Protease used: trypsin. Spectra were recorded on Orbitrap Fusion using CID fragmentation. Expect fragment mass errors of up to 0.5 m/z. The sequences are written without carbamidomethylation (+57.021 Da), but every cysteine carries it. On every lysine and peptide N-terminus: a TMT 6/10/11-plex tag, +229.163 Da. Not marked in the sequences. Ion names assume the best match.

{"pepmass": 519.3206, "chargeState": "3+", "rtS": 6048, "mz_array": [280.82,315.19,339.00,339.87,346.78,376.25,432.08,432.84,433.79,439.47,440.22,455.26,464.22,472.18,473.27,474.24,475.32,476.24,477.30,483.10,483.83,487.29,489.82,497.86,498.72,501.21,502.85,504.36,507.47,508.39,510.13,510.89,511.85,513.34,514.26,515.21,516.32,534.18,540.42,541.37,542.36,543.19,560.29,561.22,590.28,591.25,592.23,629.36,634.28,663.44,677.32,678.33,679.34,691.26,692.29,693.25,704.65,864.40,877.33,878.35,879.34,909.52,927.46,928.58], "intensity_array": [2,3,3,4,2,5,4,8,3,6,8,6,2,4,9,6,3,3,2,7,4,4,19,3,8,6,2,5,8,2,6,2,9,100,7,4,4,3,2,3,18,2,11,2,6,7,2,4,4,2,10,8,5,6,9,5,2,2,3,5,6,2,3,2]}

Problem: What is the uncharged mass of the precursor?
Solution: 1554.940 Da, where the mass equals 3 times (m/z − 1.00728).

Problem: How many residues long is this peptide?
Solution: 11 amino acid residues.

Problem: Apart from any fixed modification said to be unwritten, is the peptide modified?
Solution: No reportable modification.

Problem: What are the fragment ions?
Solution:
315.19  a1
376.25  y1
440.22  b2
473.27  y2
489.82  b8-H2O(2+)
501.21  y8(2+)
513.34  prec-H2O(3+)
542.36  b9(2+) or y3-H2O
560.29  y3
561.22  y3 13C

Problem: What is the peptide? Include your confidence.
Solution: IPDGVVSVSPK
Probability: 90%

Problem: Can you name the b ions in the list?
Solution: b2.